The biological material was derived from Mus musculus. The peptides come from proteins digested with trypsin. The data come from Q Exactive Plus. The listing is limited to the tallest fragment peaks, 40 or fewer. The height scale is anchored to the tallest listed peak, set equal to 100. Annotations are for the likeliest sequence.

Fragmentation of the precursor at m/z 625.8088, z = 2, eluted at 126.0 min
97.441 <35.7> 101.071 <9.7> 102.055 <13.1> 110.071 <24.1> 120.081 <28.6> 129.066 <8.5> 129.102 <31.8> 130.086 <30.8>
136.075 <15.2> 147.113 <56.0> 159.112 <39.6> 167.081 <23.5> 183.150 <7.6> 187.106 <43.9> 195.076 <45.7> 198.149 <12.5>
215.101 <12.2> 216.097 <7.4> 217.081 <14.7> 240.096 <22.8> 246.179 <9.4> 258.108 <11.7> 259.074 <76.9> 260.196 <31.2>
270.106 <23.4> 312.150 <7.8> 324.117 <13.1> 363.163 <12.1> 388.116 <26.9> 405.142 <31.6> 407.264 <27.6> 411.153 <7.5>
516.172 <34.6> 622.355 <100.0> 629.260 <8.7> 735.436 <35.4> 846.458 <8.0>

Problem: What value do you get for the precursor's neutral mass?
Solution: 1249.603 Da, the result of (m/z minus 1.00728) times 2.

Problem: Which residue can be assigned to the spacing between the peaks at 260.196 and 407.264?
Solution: Between the peaks lies a gap of 147.068, matching phenylalanine (F), for which the residue mass is 147.068.

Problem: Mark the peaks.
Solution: y1+ = 147.113, y2+ = 260.196, y3+ = 407.264, y5+ = 622.355, y6+ = 735.436, b2+ = 259.074, b3+ = 388.116, b4+ = 516.172, b5+ = 629.260, y1-H2O+ = 129.102, y1-NH3+ = 130.086, b2-CH4SO+ = 195.076, b3-CH4SO+ = 324.117, internal SQ = 216.097, internal EQ-H2O = 240.096, internal EQ = 258.108, internal SQF = 363.163, internal M(ox)EQ = 405.142, immonium Q = 101.071, immonium E = 102.055, immonium F = 120.081

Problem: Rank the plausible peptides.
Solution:
1. (pyro)-QM(ox)EQISQFLK | confident

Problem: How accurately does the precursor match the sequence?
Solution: The theoretical m/z is 625.8079, which gives an error of +1.4 ppm.